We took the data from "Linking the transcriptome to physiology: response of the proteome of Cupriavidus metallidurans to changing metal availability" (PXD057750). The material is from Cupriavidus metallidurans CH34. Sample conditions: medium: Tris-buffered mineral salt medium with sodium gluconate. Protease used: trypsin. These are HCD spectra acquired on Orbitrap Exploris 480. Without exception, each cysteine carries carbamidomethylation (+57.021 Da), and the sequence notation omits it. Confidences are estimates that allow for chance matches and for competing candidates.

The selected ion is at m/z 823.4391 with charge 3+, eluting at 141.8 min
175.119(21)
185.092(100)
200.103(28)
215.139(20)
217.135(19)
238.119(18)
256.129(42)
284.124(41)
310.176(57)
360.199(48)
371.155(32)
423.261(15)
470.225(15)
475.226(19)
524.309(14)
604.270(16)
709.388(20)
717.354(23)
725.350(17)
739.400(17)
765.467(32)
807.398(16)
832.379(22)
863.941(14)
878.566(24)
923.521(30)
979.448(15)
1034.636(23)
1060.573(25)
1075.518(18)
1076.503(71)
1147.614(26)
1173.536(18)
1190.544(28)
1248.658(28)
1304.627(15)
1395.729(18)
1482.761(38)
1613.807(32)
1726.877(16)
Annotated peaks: 175.119 = y1 +R; 360.199 = y3 +NA; 475.226 = y4 +N[Deamidated]; 238.119 = y4++; 604.270 = y5 +E; 717.354 = y6 +I; 832.379 = y7 +D; 979.448 = y8 +F; 1076.503 = y9 +P; 1190.544 = y10 +N; 200.103 = b2 +AQ; 765.467 = b8; 1034.636 = b11 +LVG
Ranking:
* AQIKPGAVLVGMLNPFDIEN[Deamidated]NAR | 0.95
Monoisotopic mass: 2467.2893 Da
Matched intensity: 33%
Protein match: NAD(P) transhydrogenase subunit alpha part 1 (pntAa, Q1LJ40)
Location: 109-131
Neutral mass: 2467.295 Da
Stretches of unproven order: A1-Q2, I3-V8, L9-G11, M12-L13, N21-A22